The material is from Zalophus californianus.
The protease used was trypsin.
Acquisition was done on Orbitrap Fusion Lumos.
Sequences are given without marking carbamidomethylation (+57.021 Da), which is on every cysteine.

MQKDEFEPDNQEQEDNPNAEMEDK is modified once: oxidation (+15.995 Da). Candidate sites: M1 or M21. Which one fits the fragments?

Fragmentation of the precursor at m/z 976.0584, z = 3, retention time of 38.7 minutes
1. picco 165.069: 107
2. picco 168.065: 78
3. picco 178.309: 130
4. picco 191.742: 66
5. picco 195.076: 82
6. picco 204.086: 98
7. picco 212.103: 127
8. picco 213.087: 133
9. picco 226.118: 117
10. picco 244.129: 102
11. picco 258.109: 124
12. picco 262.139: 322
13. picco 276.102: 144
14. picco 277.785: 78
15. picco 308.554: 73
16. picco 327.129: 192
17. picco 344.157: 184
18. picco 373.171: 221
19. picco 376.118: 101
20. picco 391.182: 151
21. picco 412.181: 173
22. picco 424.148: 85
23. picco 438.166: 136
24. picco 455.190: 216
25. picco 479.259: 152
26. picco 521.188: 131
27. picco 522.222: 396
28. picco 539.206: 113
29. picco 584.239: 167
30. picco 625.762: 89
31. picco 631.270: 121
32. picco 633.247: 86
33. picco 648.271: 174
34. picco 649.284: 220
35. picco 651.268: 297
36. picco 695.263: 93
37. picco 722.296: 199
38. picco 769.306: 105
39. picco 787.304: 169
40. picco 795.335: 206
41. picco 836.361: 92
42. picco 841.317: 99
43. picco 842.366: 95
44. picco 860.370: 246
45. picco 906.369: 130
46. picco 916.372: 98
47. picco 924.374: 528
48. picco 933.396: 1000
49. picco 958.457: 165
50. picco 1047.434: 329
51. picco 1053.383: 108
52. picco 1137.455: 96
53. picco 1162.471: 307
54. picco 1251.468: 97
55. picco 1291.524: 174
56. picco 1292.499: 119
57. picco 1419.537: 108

y4 at 522.222, b7 at 924.374 and y8 at 933.396 can be explained by M1 but not by M21. M1 is the site: M(+15.99)QKDEFEPDNQEQEDNPNAEMEDK.

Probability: 99%
Fragment matches: 933.396 = y8, 924.374 = b7, 522.222 = y4, 1047.434 = y9, 262.139 = y2, 1162.471 = y10, 651.268 = y5, 373.171 = y3-H2O, 455.190 = internal PDNQ, 795.335 = b6, 722.296 = y6, 327.129 = internal PDN, 1291.524 = y11, 648.271 = b5, 412.181 = internal PNAE, 391.182 = y3, 276.102 = b2, 213.087 = internal PD, 521.188 = internal DEFE, 906.369 = b7-H2O, 212.103 = b2-CH4SO, 258.109 = internal QE, 244.129 = y2-H2O, 376.118 = internal MED, 916.372 = y8-NH3, 836.361 = y7, 625.762 = b10 2+, 633.247 = y5-H2O